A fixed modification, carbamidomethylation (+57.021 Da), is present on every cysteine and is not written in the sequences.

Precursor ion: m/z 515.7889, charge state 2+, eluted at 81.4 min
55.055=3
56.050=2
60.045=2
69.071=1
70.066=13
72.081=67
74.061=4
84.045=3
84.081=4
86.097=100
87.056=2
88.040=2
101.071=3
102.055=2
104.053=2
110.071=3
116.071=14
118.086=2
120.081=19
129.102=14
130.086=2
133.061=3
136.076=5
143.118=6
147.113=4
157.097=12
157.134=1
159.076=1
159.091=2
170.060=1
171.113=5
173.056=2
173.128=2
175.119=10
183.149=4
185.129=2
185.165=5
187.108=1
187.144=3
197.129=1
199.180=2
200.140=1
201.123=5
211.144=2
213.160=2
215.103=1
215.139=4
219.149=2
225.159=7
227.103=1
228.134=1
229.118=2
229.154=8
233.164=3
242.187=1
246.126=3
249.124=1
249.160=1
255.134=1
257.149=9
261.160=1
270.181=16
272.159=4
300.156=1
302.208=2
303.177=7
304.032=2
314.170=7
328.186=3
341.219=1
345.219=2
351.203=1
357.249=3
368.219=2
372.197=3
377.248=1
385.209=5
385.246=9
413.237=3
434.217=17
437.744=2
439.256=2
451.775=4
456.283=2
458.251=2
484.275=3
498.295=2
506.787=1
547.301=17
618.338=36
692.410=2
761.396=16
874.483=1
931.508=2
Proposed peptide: VGLE[+14.0157]ALMQR, probability 0.90
Modified residues: methylation on E4 | Molecular formula: C44H79N13O13S | Calculated monoisotopic mass: 1029.5641 Da | Error: -0.8 ppm | Explained intensity: 69% | Cleavages seen: 8 of 8 | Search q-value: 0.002 | Protein match: NAD-specific glutamate dehydrogenase (CNAG_00879, J9VU39) | Protein's organism: Cryptococcus neoformans | Neutral mass: 1029.563 Da | Order taken from the database: none
Fragment assignments: V immonium (72.081), Q-NH3 immonium (84.045), L/I immonium (86.097), Q immonium (101.071), M immonium (104.053), a2 (129.102), internal GL-CO (143.118), b2 (157.097), internal AL-CO (157.134), internal GL (171.113), y1 (175.119), internal AL (185.129), internal E[+14.0157]A-CO (187.108), internal E[+14.0157]A (215.103), internal LE[+14.0157]-CO (229.154), a3 (242.187), internal LE[+14.0157] (257.149), b3 (270.181), y2 (303.177), internal GLE[+14.0157] (314.170), internal LE[+14.0157]A (328.186), y6-H2O²⁺ (372.197), internal GLE[+14.0157]A (385.209), a4 (385.246), b4 (413.237), y3 (434.217), y7²⁺ (437.744), a5 (456.283), b5 (484.275), parent-H2O²⁺ (506.787), y4 (547.301), y5 (618.338), y6 (761.396), y7 (874.483), y8 (931.508)

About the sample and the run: The specimen is from Cryptococcus neoformans VNI. Protein digestion was performed with trypsin. MS instrument: Q Exactive HF.